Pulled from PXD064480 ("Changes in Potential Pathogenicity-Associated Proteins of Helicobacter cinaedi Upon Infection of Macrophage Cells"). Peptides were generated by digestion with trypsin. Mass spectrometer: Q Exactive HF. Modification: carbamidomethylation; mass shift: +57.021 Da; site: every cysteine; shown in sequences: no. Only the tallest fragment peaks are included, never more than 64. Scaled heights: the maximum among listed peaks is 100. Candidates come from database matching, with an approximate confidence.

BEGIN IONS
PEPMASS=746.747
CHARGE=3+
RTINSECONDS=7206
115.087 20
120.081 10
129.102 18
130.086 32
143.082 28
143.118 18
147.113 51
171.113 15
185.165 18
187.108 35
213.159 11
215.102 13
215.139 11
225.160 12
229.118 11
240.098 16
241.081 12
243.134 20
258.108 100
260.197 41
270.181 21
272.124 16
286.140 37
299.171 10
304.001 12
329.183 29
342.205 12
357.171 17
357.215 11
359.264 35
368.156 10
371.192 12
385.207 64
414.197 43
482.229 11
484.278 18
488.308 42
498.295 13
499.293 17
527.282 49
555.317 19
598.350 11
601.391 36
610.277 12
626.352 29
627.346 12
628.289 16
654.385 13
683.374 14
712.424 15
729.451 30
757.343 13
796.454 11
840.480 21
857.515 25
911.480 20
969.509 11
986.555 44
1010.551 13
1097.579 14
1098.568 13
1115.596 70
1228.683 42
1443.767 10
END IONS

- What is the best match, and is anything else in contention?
  * AADVGIVGLDVIEEQQLEVIK (0.99)

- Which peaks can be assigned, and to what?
  115.087 [a2], 129.102 [y1-18], 130.086 [y1-17], 143.082 [b2], 143.118 [internal-GI-28], 147.113 [y1], 171.113 [internal-GI], 185.165 [internal-IV-28], 187.108 [internal-DV-28], 213.159 [internal-IV], 215.102 [internal-DV], 215.139 [internal-IE-28], 229.118 [internal-LD], 240.098 [b3-18], 243.134 [internal-IE], 258.108 [b3], 260.197 [y2], 270.181 [internal-VGI], 272.124 [internal-DVG], 286.140 [internal-ADV], 329.183 [a4], 342.205 [internal-VIE], 357.171 [b4], 359.264 [y3], 371.192 [internal-QLE], 385.207 [internal-DVGI], 414.197 [b5], 488.308 [y4], 527.282 [b6], 601.391 [y5], 626.352 [b7], 683.374 [b8], 712.424 [y6-17], 729.451 [y6], 796.454 [b9], 840.480 [y7-17], 857.515 [y7], 911.480 [b10], 969.509 [y8-17], 986.555 [y8], 1010.551 [b11], 1097.579 [y9-18], 1098.568 [y9-17], 1115.596 [y9], 1228.683 [y10]

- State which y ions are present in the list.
  y1, y2, y3, y4, y5, y6, y7, y8, y9 and y10.

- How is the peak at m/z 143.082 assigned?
  The peak at m/z 143.082 comes from b2, that is, the first 2 residues (AA), charge 1+.

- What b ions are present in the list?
  b2, b3, b4, b5, b6, b7, b8, b9, b10 and b11.

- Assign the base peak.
  m/z 258.108 represents b3, namely the first 3 residues (AAD), charge 1+.